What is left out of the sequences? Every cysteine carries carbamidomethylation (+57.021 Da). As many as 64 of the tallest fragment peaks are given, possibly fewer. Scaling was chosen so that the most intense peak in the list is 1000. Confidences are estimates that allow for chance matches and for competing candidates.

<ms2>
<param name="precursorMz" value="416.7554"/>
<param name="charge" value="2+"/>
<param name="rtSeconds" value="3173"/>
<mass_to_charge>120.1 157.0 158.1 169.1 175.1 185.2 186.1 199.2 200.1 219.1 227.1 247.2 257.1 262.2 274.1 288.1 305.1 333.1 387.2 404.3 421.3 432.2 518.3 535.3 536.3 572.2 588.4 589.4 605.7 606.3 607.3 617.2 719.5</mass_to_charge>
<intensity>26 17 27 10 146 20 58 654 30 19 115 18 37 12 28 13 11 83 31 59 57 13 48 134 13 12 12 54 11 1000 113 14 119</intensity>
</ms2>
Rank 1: LIANFVR
Match probability: 85%
Lower-ranked matches: LLANFVR (prob. 15%)
Calculated monoisotopic mass: 831.4967 Da
Matched intensity: 87%
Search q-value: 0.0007
Neutral mass: 831.496 Da
Residues whose order the peaks leave open: none
Ion assignments, assuming the first:
Imm-F: 120.1
y1-NH3: 158.1
y1: 175.1
a2: 199.2
b2: 227.1
y2-NH3: 257.1
y2: 274.1
y3-NH3: 404.3
y3: 421.3
y4-NH3: 518.3
y4: 535.3
y4 13C: 536.3
y5-NH3: 589.4
y5: 606.3
y5 13C: 607.3
y6: 719.5

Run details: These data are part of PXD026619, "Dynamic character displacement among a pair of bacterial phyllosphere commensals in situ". Species listed for the study: Rhizobium sp. Leaf68 and Sphingomonas sp. Leaf257. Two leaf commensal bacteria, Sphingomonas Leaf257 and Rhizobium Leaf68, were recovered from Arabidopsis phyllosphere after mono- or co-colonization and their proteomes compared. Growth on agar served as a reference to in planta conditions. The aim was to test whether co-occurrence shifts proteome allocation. The proteins underwent trypsin digestion. Instrument = Orbitrap Fusion; fragmentation = HCD. Fragment tolerance: 0.5 m/z.